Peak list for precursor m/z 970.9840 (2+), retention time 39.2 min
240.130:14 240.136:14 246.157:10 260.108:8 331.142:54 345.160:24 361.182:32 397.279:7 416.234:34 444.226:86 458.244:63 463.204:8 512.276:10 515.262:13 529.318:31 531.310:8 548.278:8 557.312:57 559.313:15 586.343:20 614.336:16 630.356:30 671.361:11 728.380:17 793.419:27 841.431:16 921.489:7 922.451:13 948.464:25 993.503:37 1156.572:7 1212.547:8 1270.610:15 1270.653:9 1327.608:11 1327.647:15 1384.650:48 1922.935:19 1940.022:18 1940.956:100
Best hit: VC(cam)ALLGGGGYAEYAVVDAR - very high, 99%
Modifications: carbamidomethylation on C2
Molecular formula: C85H133N23O27S
Monoisotopic mass: 1939.9462 Da
Precursor error: +3.7 ppm
Explained intensity: 84%
Backbone bonds with an ion: 15 of 18
Precursor neutral mass: 1939.953 Da
Peak labels:
1940.956,precursor
444.226,b4
458.244,internal C(cam)ALL
557.312,b5
331.142,b3
1384.650,y14
993.503,y9
416.234,a4
361.182,y3
529.318,a5
630.356,y6
793.419,y7
948.464,b10
345.160,internal C(cam)AL
586.343,a6
728.380,b8
614.336,b6
841.431,y17^2+
1327.647,y13
1270.610,y12
559.313,y5
922.451,y8
671.361,b7
246.157,y2
260.108,b2
1156.572,y10

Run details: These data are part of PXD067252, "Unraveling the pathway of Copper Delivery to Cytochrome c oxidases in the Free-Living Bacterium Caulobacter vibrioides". This sample is of Caulobacter vibrioides NA1000 origin. The peptides result from digestion with trypsin. Data acquired on timsTOF Pro.